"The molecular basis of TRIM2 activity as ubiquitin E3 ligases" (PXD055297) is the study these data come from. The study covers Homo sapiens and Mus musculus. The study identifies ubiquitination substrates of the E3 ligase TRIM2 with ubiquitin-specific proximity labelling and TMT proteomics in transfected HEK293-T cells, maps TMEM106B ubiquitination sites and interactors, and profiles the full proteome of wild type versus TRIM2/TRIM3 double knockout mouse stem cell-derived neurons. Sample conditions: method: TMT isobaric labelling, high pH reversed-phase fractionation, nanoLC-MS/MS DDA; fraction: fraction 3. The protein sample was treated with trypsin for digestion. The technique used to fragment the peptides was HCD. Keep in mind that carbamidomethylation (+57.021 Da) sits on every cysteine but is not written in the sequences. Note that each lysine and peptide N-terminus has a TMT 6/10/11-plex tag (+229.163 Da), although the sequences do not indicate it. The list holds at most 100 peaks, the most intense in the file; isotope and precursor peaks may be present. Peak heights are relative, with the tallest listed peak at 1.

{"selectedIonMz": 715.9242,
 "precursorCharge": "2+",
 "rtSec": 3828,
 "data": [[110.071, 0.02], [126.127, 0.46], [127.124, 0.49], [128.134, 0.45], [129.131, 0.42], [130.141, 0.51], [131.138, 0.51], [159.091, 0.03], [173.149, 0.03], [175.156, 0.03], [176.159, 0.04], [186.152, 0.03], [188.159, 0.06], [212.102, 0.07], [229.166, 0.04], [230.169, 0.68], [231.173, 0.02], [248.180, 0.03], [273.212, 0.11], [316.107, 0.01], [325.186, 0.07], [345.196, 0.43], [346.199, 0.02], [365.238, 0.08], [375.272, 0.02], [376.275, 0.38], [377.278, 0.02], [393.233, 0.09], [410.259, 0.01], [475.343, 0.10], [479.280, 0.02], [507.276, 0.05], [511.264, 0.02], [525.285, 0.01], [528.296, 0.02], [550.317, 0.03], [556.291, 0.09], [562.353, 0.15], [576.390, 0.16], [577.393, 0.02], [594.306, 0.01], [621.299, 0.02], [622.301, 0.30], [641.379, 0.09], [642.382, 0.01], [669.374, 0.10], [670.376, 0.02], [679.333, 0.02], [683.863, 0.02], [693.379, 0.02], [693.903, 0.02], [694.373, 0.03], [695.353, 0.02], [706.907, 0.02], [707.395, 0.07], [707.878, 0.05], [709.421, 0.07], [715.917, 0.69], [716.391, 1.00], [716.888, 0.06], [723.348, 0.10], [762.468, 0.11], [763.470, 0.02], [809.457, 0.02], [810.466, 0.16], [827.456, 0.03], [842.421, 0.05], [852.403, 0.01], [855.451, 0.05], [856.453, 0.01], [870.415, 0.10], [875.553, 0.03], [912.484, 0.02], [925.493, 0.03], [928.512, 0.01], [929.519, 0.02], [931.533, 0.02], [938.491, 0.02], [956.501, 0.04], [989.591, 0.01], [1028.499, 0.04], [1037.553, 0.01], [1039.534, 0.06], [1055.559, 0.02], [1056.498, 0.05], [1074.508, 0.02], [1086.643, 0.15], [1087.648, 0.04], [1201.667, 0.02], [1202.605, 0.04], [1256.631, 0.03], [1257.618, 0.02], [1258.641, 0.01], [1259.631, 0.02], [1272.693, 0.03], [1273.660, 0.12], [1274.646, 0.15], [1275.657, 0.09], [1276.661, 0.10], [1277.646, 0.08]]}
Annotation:
* 376.275 = y1
* 475.343 = y2
* 576.390 = y3
* 762.468 = y4
* 875.553 = y5
* 989.591 = y6
* 1086.643 = y7
* 345.196 = b1
* 556.291 = b3
* 669.374 = b4
* 855.451 = b5
* 956.501 = b6
* 938.491 = b6-H2O
* 1037.553 = b7-H2O
* 528.296 = a3
* 641.379 = a4
* 827.456 = a5
* 928.512 = a6
* 715.917 = precursor(2+)
* 325.186 = internal-PNL
* 511.264 = internal-PNLW
* 159.091 = immonium W
* 230.169 = whole tag
* 126.127 = reporter
* 127.124 = reporter
* 128.134 = reporter
* 129.131 = reporter
* 130.141 = reporter
* 131.138 = reporter
* 231.173 = whole tag+i
* 346.199 = b1+i
* 377.278 = y1+i
* 577.393 = y3+i
* 642.382 = a4+i
* 670.376 = b4+i
* 763.470 = y4+i
* 856.453 = b5+i
* 929.519 = a6+i
* 1087.648 = y7+i
Sequence: DPNLWTVK
Confidence: 0.99
Also possible: none
Molecular formula: C61[13C]8H109N13[15N]2O17 | Bonds covered: 7 of 7 | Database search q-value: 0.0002 | Measured neutral mass: 1429.834 Da